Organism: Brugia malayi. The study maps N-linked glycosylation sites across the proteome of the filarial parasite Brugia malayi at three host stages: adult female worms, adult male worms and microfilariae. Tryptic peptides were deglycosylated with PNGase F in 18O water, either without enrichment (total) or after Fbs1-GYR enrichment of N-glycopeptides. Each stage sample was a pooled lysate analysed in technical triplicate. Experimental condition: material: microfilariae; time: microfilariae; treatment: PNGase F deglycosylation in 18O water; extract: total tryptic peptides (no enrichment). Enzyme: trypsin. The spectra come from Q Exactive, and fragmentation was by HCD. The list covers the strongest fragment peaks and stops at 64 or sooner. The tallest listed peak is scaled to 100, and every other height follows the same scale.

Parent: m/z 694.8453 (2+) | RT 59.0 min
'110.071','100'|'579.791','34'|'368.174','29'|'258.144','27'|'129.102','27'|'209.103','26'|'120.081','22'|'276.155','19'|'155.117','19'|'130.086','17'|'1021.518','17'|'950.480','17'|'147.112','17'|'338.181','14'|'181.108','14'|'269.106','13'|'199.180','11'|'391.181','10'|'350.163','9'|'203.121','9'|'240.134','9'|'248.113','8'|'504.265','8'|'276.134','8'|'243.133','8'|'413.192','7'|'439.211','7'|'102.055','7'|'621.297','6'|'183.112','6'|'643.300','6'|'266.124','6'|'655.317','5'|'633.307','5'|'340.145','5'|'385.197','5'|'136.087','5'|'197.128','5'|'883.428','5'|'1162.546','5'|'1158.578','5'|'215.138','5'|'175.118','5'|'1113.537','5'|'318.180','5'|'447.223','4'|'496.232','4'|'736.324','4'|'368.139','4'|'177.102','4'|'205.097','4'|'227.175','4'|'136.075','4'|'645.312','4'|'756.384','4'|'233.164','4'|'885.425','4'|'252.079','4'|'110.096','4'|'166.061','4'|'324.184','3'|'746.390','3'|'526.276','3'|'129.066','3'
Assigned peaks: imm(E) 102.055; imm(H) 110.071; imm(F) 120.081; AG internal 129.066; y1-18 129.102; y1-17 130.086; y1 147.112; GF-28 internal 177.102; HA-28 internal 181.108; a2 203.121; GF internal 205.097; HA internal 209.103; IE-28 internal 215.138; IE internal 243.133; y2-18 258.144; HAG internal 266.124; MH internal 269.106; AGF internal 276.134; y2 276.155; GFI internal 318.180; MHA internal 340.145; b3-18 350.163; b3 368.174; y3 391.181; HAGF internal 413.192; b4 439.211; GFIE internal 447.223; b5 496.232; y4 504.265; y10^2 579.791; y5 633.307; b6 643.300; y11^2 645.312; y6 746.390; b7 756.384; b8 885.425; y8 950.480; y9 1021.518; b10 1113.537; y10 1158.578
Best match: VMHAGFIEIDEK (99%)
Modified residues: none
Monoisotopic mass: 1387.6806 Da
Bonds covered: 11 of 11
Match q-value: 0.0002